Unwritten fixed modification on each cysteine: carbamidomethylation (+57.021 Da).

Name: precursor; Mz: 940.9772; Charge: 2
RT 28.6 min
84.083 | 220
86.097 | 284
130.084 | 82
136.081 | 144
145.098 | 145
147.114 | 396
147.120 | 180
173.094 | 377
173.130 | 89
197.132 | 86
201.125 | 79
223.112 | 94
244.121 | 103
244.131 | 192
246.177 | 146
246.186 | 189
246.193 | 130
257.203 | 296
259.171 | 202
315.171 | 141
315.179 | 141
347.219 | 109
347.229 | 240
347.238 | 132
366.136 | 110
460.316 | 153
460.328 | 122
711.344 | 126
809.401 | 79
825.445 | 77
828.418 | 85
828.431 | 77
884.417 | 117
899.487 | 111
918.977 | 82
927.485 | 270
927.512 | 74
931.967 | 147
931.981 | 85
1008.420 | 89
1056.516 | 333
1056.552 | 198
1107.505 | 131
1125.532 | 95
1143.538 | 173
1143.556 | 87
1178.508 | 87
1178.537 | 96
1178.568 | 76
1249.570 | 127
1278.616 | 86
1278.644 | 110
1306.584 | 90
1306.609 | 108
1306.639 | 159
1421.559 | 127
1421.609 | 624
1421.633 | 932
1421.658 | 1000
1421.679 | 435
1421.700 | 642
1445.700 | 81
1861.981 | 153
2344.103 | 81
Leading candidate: TAAAVEREVESYDLTVK
Confidence: 99%
Mass error: -6.8 ppm | Intensity explained: 39% | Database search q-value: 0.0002 | Species: Streptomyces globisporus
Assignments:
y1: 147.11
y2: 246.18
y3: 347.23
y4: 460.32
y7: 825.45
b2: 173.09
b3: 244.13
b4: 315.17
b8: 828.42
b9: 927.49
b10: 1056.52
b11: 1143.56
b12: 1306.64
b13: 1421.66
b13++: 711.34
y1-NH3: 130.08
b11-H2O: 1125.53
b15-H2O++: 809.40
a2: 145.10
a12: 1278.64
precursor-H2O++: 931.98
L/I immonium: 86.10

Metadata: The sample analysed here came from Streptomyces globisporus. Sample details: material: mycelium; setting: rhizosphere isolate of wild medicinal plants; medium: ISP-4 broth; time: 3 days growth; extract: intracellular proteins, tryptic digest. The digesting enzyme was trypsin. Note that the instrument was TripleTOF 5600.